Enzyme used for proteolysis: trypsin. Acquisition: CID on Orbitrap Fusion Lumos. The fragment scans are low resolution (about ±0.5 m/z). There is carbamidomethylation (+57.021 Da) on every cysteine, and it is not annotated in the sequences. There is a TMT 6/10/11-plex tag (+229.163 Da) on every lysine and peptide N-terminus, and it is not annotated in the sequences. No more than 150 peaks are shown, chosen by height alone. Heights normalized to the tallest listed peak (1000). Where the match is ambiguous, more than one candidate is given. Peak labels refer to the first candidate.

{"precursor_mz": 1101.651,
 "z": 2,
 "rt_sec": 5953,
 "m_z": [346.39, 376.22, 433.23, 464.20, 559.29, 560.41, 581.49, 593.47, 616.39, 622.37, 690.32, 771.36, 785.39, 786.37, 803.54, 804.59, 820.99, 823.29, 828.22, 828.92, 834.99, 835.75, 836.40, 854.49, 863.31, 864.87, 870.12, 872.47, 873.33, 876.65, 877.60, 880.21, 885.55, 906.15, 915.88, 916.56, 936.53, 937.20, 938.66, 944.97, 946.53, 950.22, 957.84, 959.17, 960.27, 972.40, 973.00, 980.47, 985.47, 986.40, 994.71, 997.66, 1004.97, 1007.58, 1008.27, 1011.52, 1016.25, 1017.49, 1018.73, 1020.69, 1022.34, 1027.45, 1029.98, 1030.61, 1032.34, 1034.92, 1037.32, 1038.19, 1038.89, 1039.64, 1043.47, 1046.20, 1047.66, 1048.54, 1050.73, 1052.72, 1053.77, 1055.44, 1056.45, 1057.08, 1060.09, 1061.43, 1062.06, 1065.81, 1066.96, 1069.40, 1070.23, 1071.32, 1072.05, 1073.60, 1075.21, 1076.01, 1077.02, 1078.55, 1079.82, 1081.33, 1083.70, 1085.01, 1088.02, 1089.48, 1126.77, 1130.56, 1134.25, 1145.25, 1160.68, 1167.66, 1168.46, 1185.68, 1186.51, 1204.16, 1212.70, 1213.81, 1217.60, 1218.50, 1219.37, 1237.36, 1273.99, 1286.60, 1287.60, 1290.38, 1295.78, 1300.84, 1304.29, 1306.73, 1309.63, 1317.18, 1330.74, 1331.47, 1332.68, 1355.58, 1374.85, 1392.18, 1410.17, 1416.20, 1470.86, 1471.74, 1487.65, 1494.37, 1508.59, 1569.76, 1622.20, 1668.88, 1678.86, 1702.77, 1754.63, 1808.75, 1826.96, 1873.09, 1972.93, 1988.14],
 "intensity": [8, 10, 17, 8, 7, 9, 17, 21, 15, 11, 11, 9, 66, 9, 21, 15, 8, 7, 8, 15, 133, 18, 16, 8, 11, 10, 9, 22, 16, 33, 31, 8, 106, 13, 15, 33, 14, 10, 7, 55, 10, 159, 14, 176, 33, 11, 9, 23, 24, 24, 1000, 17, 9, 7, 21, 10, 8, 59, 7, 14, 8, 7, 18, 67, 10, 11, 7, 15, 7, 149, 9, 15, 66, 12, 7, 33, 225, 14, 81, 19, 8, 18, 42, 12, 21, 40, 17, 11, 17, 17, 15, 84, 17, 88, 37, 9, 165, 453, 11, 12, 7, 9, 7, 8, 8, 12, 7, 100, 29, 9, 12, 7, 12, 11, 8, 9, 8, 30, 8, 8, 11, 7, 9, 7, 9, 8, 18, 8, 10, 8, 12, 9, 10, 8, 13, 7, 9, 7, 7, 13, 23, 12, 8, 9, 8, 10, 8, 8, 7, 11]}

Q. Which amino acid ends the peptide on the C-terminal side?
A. Residue: valine (V).

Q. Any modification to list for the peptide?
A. No reportable modification.

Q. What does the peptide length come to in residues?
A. It contains 17 residues.

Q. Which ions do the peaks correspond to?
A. b12^2 at 834.99, b13^2 at 885.55, b14-18^2 at 950.22, b14^2 at 959.17, b15^2 at 994.71, y10 at 1017.49, b7 at 1185.68, b7 iso1 at 1186.51

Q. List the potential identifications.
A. {"VETGVLKPGMVVTFAPV": "high"}

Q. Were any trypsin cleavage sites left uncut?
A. None present.

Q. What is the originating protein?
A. Elongation factor 1-alpha 1 (EEF1A1, P68104), residues 267 to 283 (shared; other genes: 1).

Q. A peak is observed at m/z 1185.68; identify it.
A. At m/z 1185.68 the ion is b7, which denotes the first 7 residues (VETGVLK), charge 1+.